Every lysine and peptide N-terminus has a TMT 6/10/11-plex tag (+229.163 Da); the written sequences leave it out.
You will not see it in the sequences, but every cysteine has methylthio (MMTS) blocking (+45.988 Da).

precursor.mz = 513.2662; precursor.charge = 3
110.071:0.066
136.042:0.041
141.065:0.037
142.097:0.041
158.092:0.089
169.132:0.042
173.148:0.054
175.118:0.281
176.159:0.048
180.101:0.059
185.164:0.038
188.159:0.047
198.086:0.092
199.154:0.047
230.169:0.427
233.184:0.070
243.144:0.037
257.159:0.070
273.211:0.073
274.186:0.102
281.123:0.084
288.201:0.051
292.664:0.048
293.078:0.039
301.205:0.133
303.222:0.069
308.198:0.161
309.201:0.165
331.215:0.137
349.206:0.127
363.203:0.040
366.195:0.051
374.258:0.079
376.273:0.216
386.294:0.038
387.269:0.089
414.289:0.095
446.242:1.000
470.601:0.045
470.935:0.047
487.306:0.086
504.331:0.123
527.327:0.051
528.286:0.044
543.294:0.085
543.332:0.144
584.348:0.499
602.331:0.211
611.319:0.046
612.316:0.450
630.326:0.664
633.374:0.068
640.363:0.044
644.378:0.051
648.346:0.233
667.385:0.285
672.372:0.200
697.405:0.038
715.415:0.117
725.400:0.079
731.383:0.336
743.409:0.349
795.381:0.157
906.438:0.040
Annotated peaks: 175.118 (y1 +R); 274.186 (y2 +V); 387.269 (y3 +I); 648.346 (y6 +GGM(+15.99)); 795.381 (y7 +M(+15.99)); 331.215 (b1 +T); 446.242 (b2 +D); 543.294 (b3 +P); 630.326 (b4 +S); 743.409 (b5 +I); 158.092 (y1-NH3); 257.159 (y2-NH3); 527.327 (y5-CH4SO); 584.348 (y6-CH4SO); 731.383 (y7-CH4SO); 612.316 (b4-H2O); 725.400 (b5-H2O); 303.222 (a1); 602.331 (a4); 715.415 (a5); 230.169 (intact tag)
ID: TDPSIM(+15.99)GGM(+15.99)IVR
Confidence in the match: confident, 99%
Runners-up: none close
Modified residues: oxidation on M6 and oxidation on M9
Monoisotopic mass: 1536.7843 Da
Explained intensity: 62%
Cleavages seen: 9 of 11

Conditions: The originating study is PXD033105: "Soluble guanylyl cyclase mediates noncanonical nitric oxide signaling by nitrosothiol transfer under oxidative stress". The study's record names Mus musculus and Rattus norvegicus. Proteins digested with trypsin, TMT 10-plex labelled, pooled, high-pH RP fractionated; biotinylated (formerly S-nitrosated) peptides enriched by avidin affinity; nano-LC C18 on Orbitrap, data-dependent CID MS/MS. Digestion was done with trypsin. Source instrument: Q Exactive HF.